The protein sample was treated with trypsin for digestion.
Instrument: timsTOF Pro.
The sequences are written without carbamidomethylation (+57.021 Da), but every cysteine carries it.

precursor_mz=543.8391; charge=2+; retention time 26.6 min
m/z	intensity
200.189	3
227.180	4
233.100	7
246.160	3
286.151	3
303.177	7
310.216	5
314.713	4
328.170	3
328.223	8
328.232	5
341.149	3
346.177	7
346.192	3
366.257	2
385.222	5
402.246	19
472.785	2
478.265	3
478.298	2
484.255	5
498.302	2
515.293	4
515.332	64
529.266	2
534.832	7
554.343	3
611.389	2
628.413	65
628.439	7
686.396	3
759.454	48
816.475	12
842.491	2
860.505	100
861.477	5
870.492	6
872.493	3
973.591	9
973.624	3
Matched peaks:
| m/z | ion |
|---|---|
| 246.160 | y2 |
| 303.177 | y3 |
| 402.246 | y4 |
| 515.332 | y5 |
| 628.413 | y6 |
| 314.713 | y6++ |
| 759.454 | y7 |
| 860.505 | y8 |
| 973.591 | y9 |
| 227.180 | b2 |
| 328.223 | b3 |
| 286.151 | y3-NH3 |
| 385.222 | y4-NH3 |
| 498.302 | y5-NH3 |
| 611.389 | y6-NH3 |
| 842.491 | y8-H2O |
| 478.298 | y9-H2O++ |
| 310.216 | b3-H2O |
| 554.343 | b5-H2O |
| 534.832 | p-H2O++ |
Shortlist:
1. LLTMIIVGAR, probability 99%
Elemental formula: C49H91N13O12S
Theoretical neutral mass: 1085.6631 Da
Precursor mass error: +0.5 ppm
Matched intensity: 81%
Backbone bonds with an ion: 8 of 9
Precursor neutral mass: 1085.664 Da
Order taken from the database: A9-R10